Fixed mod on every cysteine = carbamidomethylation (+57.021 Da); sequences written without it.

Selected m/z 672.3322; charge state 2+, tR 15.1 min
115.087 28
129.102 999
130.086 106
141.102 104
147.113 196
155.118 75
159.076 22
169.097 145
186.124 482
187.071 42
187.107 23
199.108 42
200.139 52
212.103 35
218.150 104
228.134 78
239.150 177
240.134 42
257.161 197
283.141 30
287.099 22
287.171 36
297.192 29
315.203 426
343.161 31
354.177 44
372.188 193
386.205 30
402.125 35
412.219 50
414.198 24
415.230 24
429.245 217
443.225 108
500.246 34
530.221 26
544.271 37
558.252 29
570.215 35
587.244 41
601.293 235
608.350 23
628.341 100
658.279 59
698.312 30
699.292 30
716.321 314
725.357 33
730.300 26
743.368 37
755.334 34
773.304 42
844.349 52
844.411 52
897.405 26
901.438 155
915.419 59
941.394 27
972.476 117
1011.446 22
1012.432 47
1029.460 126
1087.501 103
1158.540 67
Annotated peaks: 147.11 y1 +K, 218.15 y2 +A, 315.20 y3 +P, 429.25 y4 +N, 544.27 y5 +N[+0.9840], 601.29 y6 +G, 716.32 y7 +D, 844.41 y8 +K, 901.44 y9 +G, 972.48 y10 +A, 1087.50 y11 +D, 1158.54 y12 +A, 186.12 b2 +GK, 257.16 b3 +A, 372.19 b4 +D, 443.23 b5 +A, 500.25 b6 +G, 628.34 b7 +K, 743.37 b8 +D, 915.42 b10 +GN[+0.9840], 1029.46 b11 +N, 129.10 y1-18, 130.09 y1-17, 200.14 y2-18, 297.19 y3-18, 412.22 y4-17, 698.31 y7-18, 699.29 y7-17, 414.20 y8-17^2, 169.10 b2-17, 239.15 b3-18, 240.13 b3-17, 354.18 b4-18, 725.36 b8-18, 897.41 b10-18, 1011.45 b11-18, 1012.43 b11-17, 415.23 a5, 159.08 AD-28 internal, 187.07 AD internal, 212.10 NP internal, 283.14 NPA internal, 287.10 GN[+0.9840]N internal, 386.21 KADA internal, 402.13 DGN[+0.9840]N internal
Likeliest peptide: GKADAGKDGN[+0.9840]NPAK
ID confidence: firm
Alternative assignments: -
Modifications: deamidation on N10
Formula: C54H90N18O22
Calculated mass: 1342.6477 Da
Mass error: +1.6 ppm
Explained intensity: 87%
Bonds covered: 12 of 13
Species: Homo sapiens
Neutral mass: 1342.650 Da

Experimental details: Sample origin: Homo sapiens. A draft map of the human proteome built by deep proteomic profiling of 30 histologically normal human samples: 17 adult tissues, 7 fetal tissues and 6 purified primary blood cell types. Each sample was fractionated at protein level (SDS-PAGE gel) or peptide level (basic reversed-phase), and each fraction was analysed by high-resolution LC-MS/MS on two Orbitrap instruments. Sample conditions: clinical group: histologically normal; time: adult; material: CD4+ T cells; extract: basic reversed-phase peptide fractionation; method: basic reversed-phase fractionation, LTQ Orbitrap Velos; fraction: 16. Cleavage enzyme: trypsin. The fragmentation method was HCD.